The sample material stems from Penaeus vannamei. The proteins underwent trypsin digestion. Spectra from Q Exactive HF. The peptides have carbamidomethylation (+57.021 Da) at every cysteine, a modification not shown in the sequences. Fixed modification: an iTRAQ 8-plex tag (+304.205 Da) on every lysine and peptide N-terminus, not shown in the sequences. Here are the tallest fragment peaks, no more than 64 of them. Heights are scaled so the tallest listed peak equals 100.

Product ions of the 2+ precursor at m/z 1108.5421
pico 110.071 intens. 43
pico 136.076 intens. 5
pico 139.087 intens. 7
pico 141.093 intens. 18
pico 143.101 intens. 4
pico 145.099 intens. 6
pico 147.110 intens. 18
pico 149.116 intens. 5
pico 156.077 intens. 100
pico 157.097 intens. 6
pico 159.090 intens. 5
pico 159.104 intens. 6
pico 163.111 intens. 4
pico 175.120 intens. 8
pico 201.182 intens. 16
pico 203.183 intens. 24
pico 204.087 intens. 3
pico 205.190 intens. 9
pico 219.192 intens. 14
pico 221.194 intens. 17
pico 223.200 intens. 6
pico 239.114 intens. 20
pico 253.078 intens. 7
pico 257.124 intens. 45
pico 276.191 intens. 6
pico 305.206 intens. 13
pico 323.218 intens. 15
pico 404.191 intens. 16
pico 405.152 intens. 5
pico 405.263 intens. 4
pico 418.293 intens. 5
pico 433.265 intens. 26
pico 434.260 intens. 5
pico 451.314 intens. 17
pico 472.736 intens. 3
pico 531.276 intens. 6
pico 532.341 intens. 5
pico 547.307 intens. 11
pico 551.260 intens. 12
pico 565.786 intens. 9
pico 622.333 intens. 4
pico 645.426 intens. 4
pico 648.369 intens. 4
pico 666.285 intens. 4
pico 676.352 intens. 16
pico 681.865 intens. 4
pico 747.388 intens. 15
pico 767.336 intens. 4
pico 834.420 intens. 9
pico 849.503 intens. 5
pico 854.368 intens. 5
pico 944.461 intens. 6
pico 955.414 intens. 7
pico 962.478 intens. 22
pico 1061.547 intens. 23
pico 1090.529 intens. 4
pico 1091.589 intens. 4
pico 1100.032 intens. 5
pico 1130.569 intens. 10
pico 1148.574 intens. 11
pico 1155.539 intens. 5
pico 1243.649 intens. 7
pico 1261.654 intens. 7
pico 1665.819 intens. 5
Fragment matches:
mz,ion
156.08,y1 +H
257.12,y2 +T
404.19,y3 +F
551.26,y4 +F
666.29,y5 +D
767.34,y6 +T
854.37,y7 +S
955.41,y8 +T
1155.54,y10 +SI
433.27,b1 +Q
547.31,b2 +N
676.35,b3 +E
747.39,b4 +A
834.42,b5 +S
962.48,b6 +Q
1061.55,b7 +V
1148.57,b8 +S
1261.65,b9 +I
1665.82,b13
239.11,y2-H2O
944.46,b6-H2O
1130.57,b8-H2O
1243.65,b9-H2O
648.37,a3
1100.03,precursor-NH3^2
110.07,H immonium
Candidate: QNEASQVSITSTDFFTH, very strong
Share of listed intensity explained: 59%
Cleavages seen: 16 of 16
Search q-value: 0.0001
Neutral mass: 2215.070 Da
Order not shown by the fragments: none